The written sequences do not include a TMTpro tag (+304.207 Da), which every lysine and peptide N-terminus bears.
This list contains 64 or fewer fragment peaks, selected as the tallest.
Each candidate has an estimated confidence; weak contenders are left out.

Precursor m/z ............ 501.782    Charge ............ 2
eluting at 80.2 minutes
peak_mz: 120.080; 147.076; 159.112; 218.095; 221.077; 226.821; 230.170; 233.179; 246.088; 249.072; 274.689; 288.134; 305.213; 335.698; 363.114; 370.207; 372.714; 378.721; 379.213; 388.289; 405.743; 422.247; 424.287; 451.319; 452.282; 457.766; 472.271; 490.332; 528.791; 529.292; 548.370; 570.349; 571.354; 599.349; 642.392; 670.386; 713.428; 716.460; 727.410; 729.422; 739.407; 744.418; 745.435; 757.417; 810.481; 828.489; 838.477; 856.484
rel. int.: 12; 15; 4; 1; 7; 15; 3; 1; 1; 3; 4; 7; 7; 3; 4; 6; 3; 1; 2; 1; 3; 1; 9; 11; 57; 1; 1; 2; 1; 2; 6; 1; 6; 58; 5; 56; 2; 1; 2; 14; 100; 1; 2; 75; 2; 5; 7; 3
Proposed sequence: FFASVAG
Estimated confidence: 95%
Not ruled out: -
Elemental formula: C42[13C]7H72N8[15N]2O12
Calculated monoisotopic mass: 1001.5507 Da
Share of listed intensity explained: 80%
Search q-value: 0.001
Order taken from the database: A6-G7
Ion assignments: imm(F) at 120.080, y2 at 147.076, whole tag at 305.213, a1 at 424.287, b1 at 452.282, a2 at 571.354, b2 at 599.349, a3 at 642.392, b3 at 670.386, a4 at 729.422, b4-H2O at 739.407, b4 at 757.417, a5 at 828.489, b5-H2O at 838.477, b5 at 856.484

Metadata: The digestion used trypsin. The experiment used Orbitrap Fusion Lumos as its mass spectrometer.